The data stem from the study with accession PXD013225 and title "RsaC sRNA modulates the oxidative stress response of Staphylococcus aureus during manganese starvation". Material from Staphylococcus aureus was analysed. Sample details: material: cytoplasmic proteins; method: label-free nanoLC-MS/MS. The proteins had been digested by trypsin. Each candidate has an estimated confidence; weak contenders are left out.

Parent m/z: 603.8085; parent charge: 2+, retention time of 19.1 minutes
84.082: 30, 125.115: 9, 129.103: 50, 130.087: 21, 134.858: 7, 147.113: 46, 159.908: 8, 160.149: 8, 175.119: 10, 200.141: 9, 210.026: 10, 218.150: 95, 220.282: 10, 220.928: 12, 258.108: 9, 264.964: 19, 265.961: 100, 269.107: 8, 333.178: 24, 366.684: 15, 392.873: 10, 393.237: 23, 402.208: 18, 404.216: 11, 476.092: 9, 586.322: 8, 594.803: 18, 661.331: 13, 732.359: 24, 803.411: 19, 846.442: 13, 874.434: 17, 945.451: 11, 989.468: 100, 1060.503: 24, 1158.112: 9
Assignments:
m/z 147.113: y1 +K
m/z 218.150: y2 +A
m/z 333.178: y3 +D
m/z 404.216: y4 +A
m/z 661.331: b6
m/z 732.359: b7 +A
m/z 366.684: b7^2
m/z 803.411: b8 +A
m/z 402.208: b8^2
m/z 874.434: b9 +A
m/z 989.468: b10 +D
m/z 1060.503: b11 +A
m/z 129.103: y1-18
m/z 130.087: y1-17
m/z 200.141: y2-18
m/z 846.442: a9
m/z 594.803: parent-18^2
m/z 258.108: AAD internal
m/z 84.082: K-17 immonium
Ranking:
* TRSTTNAAADAK: 99%
Mods: none
Elemental formula: C47H83N17O20
Monoisotopic mass: 1205.6000 Da
Intensity explained: 67%
Backbone bonds with an ion: 6 of 11
Precursor neutral mass: 1205.602 Da